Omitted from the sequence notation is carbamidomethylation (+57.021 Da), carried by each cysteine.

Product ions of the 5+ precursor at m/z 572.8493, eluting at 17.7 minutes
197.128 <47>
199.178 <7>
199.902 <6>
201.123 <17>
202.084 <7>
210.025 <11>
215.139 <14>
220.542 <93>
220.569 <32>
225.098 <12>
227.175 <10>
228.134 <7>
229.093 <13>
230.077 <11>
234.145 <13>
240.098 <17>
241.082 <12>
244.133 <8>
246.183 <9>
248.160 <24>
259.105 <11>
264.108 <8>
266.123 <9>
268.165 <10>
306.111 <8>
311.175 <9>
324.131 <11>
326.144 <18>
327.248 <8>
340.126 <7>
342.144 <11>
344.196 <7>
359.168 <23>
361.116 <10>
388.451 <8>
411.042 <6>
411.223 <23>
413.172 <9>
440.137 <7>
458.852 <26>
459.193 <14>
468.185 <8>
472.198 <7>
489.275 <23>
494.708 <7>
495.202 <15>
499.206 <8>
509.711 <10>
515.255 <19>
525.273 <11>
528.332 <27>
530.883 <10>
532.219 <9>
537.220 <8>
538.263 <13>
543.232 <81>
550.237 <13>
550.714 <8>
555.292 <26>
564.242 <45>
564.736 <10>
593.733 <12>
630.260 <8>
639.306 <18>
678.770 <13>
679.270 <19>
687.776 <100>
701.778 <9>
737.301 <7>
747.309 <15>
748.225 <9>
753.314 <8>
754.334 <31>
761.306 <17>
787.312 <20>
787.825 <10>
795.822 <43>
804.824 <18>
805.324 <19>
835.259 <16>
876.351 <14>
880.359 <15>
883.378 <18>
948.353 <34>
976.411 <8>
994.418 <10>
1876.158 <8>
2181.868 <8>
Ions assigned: 248.160 y2 +TK, 411.223 y3 +Y, 639.306 y5 +NN, 754.334 y6 +D, 883.378 y7 +E, 326.144 b3 +STH, 413.172 b4 +S, 550.237 b5 +H, 880.359 b8 +QSD, 630.260 b11(2+) +HQN, 687.776 b12(2+) +D, 458.852 b12(3+), 761.306 b13(2+) +F, 804.824 b14(2+) +S, 737.301 y6-NH3, 994.418 y8-NH3, 532.219 b5-H2O, 747.309 b7-H2O, 678.770 b12-H2O(2+), 795.822 b14-H2O(2+), 340.126 internal SDH, 468.185 internal HQSD, 679.270 b12-H2O(2+) M+1, 805.324 b14(2+) M+1
Candidate: STHSHQSDHQNDFSLQQEDNNYTK
Confidence in the match: very high
Alternative assignments: none close
Modified residues: none | Elemental formula: C117H170N38O47 | Matched intensity: 33% | Bonds covered: 13 of 23 | Protein: acetate--CoA ligase (PF3D7_0627800, C6KTB4) | Location: 300-323

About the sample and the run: Sample organism: Plasmodium falciparum 3D7. Recorded for this sample: genotype: episomal PfRbx1-myc expression; treatment: Myc-Trap immunoprecipitation; extract: anti-Myc immunoprecipitate eluate. Digestion protease: trypsin. Instrument and fragmentation method: Q Exactive HF, HCD.